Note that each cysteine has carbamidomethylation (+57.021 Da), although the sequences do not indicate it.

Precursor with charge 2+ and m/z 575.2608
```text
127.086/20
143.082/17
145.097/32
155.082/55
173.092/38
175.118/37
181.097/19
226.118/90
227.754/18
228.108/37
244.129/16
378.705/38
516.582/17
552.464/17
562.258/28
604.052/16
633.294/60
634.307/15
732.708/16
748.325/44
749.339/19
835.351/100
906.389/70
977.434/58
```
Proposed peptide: ATAASDANTGDR (99%)
Modifications: none | Calculated monoisotopic mass: 1148.5058 Da | Error: +1.1 ppm | Matched intensity: 74% | Cleavages seen: 7 of 11 | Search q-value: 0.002 | Protein: Glycogen synthase kinase-3 beta (GSK3B, P49841) | Position in protein: 394-405
Ions assigned: 143.082 -> internal-AA | 145.097 -> a2 | 155.082 -> b2-H2O | 173.092 -> b2 | 175.118 -> y1 | 226.118 -> b3-H2O | 244.129 -> b3 | 562.258 -> y5 | 633.294 -> y6 | 748.325 -> y7 | 835.351 -> y8 | 906.389 -> y9 | 977.434 -> y10

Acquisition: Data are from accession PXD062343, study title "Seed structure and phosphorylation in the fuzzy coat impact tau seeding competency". Biological source: Homo sapiens. Sample conditions: treatment: GSK3 beta kinase. enzyme=trypsin. The mass spectrometer used was Orbitrap Exploris 480, with HCD as the fragmentation method.